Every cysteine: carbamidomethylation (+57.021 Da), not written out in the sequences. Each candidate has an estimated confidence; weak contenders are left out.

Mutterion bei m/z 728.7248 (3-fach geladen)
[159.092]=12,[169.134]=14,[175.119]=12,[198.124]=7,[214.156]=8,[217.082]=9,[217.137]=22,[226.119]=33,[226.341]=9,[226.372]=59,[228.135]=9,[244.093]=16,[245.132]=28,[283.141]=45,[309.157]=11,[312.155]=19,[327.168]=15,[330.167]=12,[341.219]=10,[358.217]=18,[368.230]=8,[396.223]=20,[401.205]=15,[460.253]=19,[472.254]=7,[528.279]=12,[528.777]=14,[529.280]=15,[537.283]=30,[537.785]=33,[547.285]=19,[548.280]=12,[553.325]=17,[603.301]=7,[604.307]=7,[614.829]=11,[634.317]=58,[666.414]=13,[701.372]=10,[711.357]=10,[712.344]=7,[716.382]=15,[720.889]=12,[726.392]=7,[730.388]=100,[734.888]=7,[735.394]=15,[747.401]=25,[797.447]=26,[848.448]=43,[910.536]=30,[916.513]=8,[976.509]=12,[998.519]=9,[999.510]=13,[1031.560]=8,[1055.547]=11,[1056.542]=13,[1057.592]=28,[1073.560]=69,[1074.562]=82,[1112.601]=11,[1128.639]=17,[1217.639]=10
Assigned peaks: 175.119 = y1 +R, 460.253 = y4 +PST, 547.285 = y5 +S, 634.317 = y6 +S, 747.401 = y7 +L, 848.448 = y8 +T, 976.509 = y9 +Q, 1073.560 = y10 +P, 537.283 = y10++, 734.888 = y14++, 245.132 = b2 +LM, 358.217 = b3 +L, 716.382 = b6 +LNM, 998.519 = b9 +PGQ, 1055.547 = y10-H2O, 1056.542 = y10-NH3, 528.279 = y10-H2O++, 217.137 = a2, 283.141 = internal-PGQ, 309.157 = internal-PQT-H2O, 327.168 = internal-PQT, 341.219 = internal-LLN, 396.223 = internal-PGQL, 528.777 = y10-H2O++ iso1, 529.280 = y10-H2O++ iso2, 537.785 = y10++ iso1, 1074.562 = y10 iso1
Peptide: LMLLNMPGQLPQTLSSPSTR [secure]
Chemical formula: C94H162N26O29S2 | Precursor error: +3.8 ppm | Matched intensity: 52% | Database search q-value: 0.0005 | Taxon: Homo sapiens | Order not fixed by the main ion series: L1-M2, L4-M6, P7-Q9, P17-T19

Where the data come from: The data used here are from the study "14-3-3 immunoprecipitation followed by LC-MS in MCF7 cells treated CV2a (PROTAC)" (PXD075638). Sample origin: Homo sapiens. Protease used: trypsin. Acquired on Orbitrap Exploris 480 with HCD.